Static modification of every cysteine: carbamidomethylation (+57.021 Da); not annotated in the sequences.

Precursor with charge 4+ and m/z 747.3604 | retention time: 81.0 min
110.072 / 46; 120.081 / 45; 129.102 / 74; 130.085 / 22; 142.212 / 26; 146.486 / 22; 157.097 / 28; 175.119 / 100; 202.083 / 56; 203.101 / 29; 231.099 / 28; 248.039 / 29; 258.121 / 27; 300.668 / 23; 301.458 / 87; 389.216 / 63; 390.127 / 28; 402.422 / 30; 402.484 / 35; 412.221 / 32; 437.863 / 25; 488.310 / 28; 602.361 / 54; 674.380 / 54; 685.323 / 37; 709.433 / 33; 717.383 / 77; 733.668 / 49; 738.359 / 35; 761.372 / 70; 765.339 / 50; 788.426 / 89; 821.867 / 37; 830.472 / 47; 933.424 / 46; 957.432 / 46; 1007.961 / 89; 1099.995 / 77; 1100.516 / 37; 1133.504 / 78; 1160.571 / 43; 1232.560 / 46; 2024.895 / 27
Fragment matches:
175.12 → y1 +R
389.22 → y3 +VD
761.37 → y6 +KED
933.42 → y8 +GD
1133.50 → y10 +AE
1232.56 → y11 +V
685.32 → y12^2+ +H
765.34 → y13^2+ +C
821.87 → y14^2+ +I
957.43 → y17^2+ +GDV
1007.96 → y18^2+ +T
1100.00 → y20^2+ +PS
733.67 → y20^3+
674.38 → b6
788.43 → b7 +N
110.07 → imm(H)
120.08 → imm(F)
Candidate: KTFPTVNPSTGDVICHVAEGDKEDVDR, probability 0.99
Modified residues: only the fixed ones | Monoisotopic mass: 2985.4138 Da | Bonds covered: 13 of 26 | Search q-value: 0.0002 | Measured neutral mass: 2985.412 Da | Stretches of unproven order: K1-V6, P8-S9, G11-V13, A18-E19, G20-D21, K22-D24, V25-D26

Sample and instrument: The sample was obtained from Sus scrofa domesticus. The digesting enzyme was trypsin. Spectra from Q Exactive HF, fragmentation method HCD.